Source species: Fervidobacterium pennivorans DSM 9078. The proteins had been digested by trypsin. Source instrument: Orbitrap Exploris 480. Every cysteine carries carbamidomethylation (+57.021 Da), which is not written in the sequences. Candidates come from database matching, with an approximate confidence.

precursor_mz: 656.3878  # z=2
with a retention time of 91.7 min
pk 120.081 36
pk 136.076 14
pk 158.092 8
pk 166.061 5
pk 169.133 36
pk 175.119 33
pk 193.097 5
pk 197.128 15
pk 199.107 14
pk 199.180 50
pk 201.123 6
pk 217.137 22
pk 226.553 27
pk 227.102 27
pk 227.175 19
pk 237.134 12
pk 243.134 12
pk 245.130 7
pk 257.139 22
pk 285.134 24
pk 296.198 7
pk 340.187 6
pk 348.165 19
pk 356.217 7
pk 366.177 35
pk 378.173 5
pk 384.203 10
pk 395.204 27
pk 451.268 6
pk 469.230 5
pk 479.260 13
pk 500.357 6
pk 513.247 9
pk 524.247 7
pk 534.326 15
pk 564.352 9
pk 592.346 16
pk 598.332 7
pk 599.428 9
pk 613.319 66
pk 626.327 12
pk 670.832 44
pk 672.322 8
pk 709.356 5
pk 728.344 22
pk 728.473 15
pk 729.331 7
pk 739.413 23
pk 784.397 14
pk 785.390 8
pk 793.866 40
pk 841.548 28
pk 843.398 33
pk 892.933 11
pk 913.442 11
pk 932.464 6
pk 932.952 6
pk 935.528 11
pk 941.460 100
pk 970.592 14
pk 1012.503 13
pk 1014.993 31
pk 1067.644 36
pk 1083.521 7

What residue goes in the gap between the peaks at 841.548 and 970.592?
The observed gap, 129.044, agrees with the residue mass of glutamate (E), 129.043.

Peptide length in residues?
Its length is 11 residues.

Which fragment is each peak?
y1-NH3: 158.09
y1: 175.12
a2: 217.14
b2: 245.13
y4: 500.36
y9 2+: 534.33
y5: 599.43
y6: 728.47
y7: 841.55
y8: 970.59
y9: 1067.64

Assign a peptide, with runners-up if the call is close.
IMPEIEVLIVR
ID confidence: 99%
Also possible: none found